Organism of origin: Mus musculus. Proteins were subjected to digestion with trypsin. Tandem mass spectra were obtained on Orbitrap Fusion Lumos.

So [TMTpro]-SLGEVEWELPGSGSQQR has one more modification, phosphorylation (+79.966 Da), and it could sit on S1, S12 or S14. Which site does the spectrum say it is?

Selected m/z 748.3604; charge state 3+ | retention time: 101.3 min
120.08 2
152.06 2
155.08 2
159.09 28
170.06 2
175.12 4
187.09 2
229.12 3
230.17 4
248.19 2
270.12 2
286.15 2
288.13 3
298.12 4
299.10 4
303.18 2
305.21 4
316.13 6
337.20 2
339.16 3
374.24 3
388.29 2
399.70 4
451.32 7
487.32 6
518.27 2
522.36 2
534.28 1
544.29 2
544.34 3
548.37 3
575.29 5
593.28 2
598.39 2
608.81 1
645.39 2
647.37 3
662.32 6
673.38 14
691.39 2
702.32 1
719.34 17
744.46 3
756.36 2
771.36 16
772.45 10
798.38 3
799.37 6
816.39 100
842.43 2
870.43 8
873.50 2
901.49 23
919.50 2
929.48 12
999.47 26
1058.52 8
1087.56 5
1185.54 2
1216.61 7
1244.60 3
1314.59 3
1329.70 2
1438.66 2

The ions y7 at 719.34, y8 at 816.39 and b6 at 999.47 fit S1 and not S12. Take y7 at 719.34, y8 at 816.39 and b6 at 999.47: this evidence fits S1 and not S14. Assigned site S1: [TMTpro]-S[Phospho]LGEVEWELPGSGSQQR.

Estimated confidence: 0.99
Assignments: 175.12 y1, 303.18 y2, 518.27 y4, 575.29 y5, 662.32 y6, 719.34 y7, 816.39 y8, 929.48 y9, 1058.52 y10, 1244.60 y11, 771.36 b4, 870.43 b5, 999.47 b6, 1314.59 b8, 286.15 y2-NH3, 702.32 y7-NH3, 798.38 y8-H2O, 799.37 y8-NH3, 399.70 y8-H2O^2, 487.32 b2-H3PO4, 544.34 b3-H3PO4, 673.38 b4-H3PO4, 772.45 b5-H3PO4, 901.49 b6-H3PO4, 1087.56 b7-H3PO4, 1216.61 b8-H3PO4, 1329.70 b9-H3PO4, 842.43 a5, 155.08 int. PG, 229.12 int. EV, 288.13 int. EW-CO, 298.12 int. EW-H2O, 316.13 int. EW, 159.09 imm W, 305.21 cleaved tag